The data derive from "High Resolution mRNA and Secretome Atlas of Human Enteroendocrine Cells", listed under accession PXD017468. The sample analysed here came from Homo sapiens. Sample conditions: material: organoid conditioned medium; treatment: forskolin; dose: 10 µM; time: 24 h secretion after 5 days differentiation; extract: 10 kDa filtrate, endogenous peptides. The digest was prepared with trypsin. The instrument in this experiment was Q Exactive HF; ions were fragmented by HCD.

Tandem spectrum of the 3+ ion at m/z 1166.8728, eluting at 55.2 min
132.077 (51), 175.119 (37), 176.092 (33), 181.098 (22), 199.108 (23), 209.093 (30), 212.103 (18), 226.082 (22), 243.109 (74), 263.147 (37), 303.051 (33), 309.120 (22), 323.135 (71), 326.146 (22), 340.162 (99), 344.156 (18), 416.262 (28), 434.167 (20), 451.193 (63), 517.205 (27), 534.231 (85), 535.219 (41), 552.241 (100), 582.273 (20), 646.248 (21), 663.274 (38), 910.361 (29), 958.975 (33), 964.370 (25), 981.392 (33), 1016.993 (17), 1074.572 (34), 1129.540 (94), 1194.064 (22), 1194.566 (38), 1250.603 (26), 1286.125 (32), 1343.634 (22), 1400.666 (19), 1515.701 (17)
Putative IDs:
* EPNQTENDALEPEDLSQAAEQDEMRLELQR 90%
Molecular formula: C142H228N42O59S
Theoretical neutral mass: 3497.5852 Da
Mass error: +3.2 ppm
Explained intensity: 66%
Cleavages seen: 11 of 29
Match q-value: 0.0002
Protein match: Somatostatin (SST, P61278)
Position in protein: 59-88
Neutral mass: 3497.597 Da
Termini: one end was not made by the enzyme
Ion assignments: y(1) (175.119), a(2) (199.108), b(2)-H2O (209.093), int. PN (212.103), int. NQ (243.109), b(3)-H2O (323.135), int. NQT-H2O (326.146), int. PNQ (340.162), int. NQT (344.156), y(3) (416.262), b(4)-H2O (451.193), b(5)-H2O (552.241), b(8)-H2O (910.361), y(16)++ (958.975), b(9)-H2O (981.392), y(8) (1074.572), y(19)++ (1129.540), y(20)++ (1194.064), y(20)++ isotope (1194.566), y(21)++ (1250.603), y(22)++ (1286.125), y(23)++ (1343.634), y(24)++ (1400.666), y(26)++ (1515.701)